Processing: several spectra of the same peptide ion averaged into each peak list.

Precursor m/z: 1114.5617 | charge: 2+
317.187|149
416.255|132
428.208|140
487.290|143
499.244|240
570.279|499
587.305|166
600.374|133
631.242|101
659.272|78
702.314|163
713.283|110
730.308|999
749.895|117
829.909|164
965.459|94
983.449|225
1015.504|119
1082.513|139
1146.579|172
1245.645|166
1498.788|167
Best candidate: AQVEAAC[+57.0215]PGVVSC[+57.0215]ADILAVAAR
Match confidence: 99%
Elemental formula: C93H158N28O31S2 | Theoretical neutral mass: 2227.1089 Da | Stretches of unproven order: A1-V3, P8-V10, S12-I16, A20-R22
Explained peaks: {"730.308": "b7+", "570.279": "b6+", "499.244": "b5+", "983.449": "b10+", "1146.579": "y11+", "1498.788": "y15+", "1245.645": "y12+", "829.909": "y16++", "702.314": "a7+", "317.187": "y3+", "487.290": "y5+", "428.208": "b4+", "1082.513": "b11+", "600.374": "y6+", "416.255": "y4+", "749.895": "y15++", "713.283": "b7-NH3+", "965.459": "y19++"}

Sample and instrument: Species: Zea mays. Fragmentation used: CID.